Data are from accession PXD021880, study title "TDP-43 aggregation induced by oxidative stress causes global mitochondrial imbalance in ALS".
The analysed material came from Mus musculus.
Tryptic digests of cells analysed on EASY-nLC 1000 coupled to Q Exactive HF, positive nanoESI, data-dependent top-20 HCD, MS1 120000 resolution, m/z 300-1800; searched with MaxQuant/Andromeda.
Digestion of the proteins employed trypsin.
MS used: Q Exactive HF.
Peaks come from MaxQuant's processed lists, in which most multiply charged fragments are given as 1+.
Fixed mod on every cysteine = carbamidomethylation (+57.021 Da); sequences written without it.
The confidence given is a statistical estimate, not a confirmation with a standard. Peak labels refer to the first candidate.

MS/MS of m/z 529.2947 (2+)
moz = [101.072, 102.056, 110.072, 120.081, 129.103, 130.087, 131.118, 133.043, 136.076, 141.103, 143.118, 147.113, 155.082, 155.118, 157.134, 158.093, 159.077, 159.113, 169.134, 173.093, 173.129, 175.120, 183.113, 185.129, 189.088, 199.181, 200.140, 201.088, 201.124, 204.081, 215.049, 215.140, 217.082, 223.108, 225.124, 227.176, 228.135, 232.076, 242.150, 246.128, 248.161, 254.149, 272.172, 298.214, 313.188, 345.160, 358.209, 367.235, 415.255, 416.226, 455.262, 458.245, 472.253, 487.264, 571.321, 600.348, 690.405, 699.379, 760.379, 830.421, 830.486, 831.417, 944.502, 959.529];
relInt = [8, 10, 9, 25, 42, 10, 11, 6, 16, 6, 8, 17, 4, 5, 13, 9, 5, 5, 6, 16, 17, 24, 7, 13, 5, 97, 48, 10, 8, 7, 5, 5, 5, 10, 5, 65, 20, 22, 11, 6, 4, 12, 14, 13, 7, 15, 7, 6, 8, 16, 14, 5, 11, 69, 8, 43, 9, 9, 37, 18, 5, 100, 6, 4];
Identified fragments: y2 at 173.093, y4 at 416.226, y5 at 487.264, y6 at 600.348, y7 at 760.379, y8 at 831.417, y9 at 944.502, b2 at 227.176, b3 at 298.214, b4 at 458.245, y2-H2O at 155.082, a2 at 199.181, internal LA-CO at 157.134, internal AS at 159.077, internal LA at 185.129, internal AC-CO at 204.081, internal AC at 232.076, internal LAC at 345.160, imm(C(cam)) at 133.043
Leading candidate: LLACIASRPG
Match confidence: 99%
Modifications: only the fixed ones
Calculated mass: 1056.5750 Da
Share of listed intensity explained: 52%
Bonds covered: 7 of 9
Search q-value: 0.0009
Source protein: Small ribosomal subunit protein eS8 (Rps8, P62242)
Location: 171-180
Cleavage: one end was not made by the enzyme
Order not shown by the fragments: S7-R8, P9-G10